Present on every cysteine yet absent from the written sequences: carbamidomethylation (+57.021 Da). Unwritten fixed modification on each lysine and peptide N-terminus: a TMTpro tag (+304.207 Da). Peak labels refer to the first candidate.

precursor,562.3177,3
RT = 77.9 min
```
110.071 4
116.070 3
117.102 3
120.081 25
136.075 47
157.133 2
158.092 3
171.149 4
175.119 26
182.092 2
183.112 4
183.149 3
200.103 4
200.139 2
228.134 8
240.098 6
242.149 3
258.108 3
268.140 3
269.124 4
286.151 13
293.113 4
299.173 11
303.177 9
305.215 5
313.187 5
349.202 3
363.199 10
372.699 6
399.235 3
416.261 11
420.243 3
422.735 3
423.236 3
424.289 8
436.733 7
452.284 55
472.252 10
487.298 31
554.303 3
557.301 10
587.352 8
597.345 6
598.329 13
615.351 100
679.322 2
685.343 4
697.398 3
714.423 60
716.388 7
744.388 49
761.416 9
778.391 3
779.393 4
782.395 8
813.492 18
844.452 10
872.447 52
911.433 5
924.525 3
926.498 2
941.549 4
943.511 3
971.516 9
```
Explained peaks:
m/z 175.119: y1+
m/z 303.177: y2+
m/z 416.261: y3+
m/z 487.298: y4+
m/z 714.423: y6+
m/z 813.492: y7+
m/z 941.549: y8+
m/z 452.284: b1+
m/z 615.351: b2+
m/z 744.388: b3+
m/z 872.447: b4+
m/z 971.516: b5+
m/z 158.092: y1-NH3+
m/z 286.151: y2-NH3+
m/z 399.235: y3-NH3+
m/z 598.329: y5-NH3+
m/z 697.398: y6-NH3+
m/z 349.202: y6-NH3++
m/z 924.525: y8-NH3+
m/z 424.289: a1+
m/z 587.352: a2+
m/z 716.388: a3+
m/z 844.452: a4+
m/z 200.103: internal QA
m/z 200.139: internal QV-CO
m/z 228.134: internal QV
m/z 240.098: internal EQ-H2O
m/z 242.149: internal IQ
m/z 258.108: internal EQ
m/z 293.113: internal YE
m/z 299.173: internal VQA
m/z 313.187: internal QAI
m/z 120.081: immonium F
m/z 136.075: immonium Y
m/z 305.215: intact tag
Match: FYEQVVQAIQR, probability 99%
Calculated monoisotopic mass: 1683.9269 Da
Precursor error: +2.6 ppm
Intensity explained: 82%
Cleavages seen: 9 of 10
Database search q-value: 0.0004
From protein: Protein pelota homolog (PELO, Q9BRX2)
Residues: 185-195
Organism: Homo sapiens
Order taken from the database: V6-Q7

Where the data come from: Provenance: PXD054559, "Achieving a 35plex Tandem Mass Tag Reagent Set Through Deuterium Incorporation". Material from Homo sapiens was analysed. The digestion used trypsin. The technique used to fragment the peptides was HCD.